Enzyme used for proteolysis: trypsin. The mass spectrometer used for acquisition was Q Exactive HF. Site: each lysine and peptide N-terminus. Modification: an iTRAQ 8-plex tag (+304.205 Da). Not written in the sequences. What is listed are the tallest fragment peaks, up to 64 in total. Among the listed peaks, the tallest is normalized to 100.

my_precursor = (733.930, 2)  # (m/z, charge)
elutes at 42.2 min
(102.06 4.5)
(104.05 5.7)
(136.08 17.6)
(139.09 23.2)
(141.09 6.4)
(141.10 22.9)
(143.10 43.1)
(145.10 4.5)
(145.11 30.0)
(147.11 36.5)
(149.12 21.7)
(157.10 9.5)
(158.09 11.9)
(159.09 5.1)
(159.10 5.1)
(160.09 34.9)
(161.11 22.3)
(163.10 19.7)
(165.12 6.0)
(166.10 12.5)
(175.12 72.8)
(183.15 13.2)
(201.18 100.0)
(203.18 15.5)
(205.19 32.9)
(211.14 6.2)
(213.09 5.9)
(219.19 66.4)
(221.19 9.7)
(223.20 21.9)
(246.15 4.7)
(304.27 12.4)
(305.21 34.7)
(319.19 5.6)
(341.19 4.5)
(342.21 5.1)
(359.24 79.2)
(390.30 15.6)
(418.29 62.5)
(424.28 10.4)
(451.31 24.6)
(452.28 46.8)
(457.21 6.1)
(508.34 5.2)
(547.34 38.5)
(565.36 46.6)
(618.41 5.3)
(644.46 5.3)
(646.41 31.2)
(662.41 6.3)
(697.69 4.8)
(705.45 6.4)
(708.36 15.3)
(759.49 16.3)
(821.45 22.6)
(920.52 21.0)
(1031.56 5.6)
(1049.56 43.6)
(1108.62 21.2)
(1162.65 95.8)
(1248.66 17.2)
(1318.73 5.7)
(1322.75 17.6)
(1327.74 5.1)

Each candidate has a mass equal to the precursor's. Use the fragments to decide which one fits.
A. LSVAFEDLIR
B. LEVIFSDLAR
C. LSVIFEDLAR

Answer: B
Matching the b and y ions to the spectrum gives 3 for A, 12 for B and 6 for C.

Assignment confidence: firm
Labelled peaks: imm E = 102.06 | y1-NH3 = 158.09 | y1 = 175.12 | y2 = 246.15 | tag ion = 305.21 | y3-NH3 = 342.21 | y3 = 359.24 | a1 = 390.30 | b1 = 418.29 | b2 = 547.34 | a3 = 618.41 | b3 = 646.41 | y6 = 708.36 | b4 = 759.49 | y7 = 821.45 | y8 = 920.52 | y9 = 1049.56 | b7 = 1108.62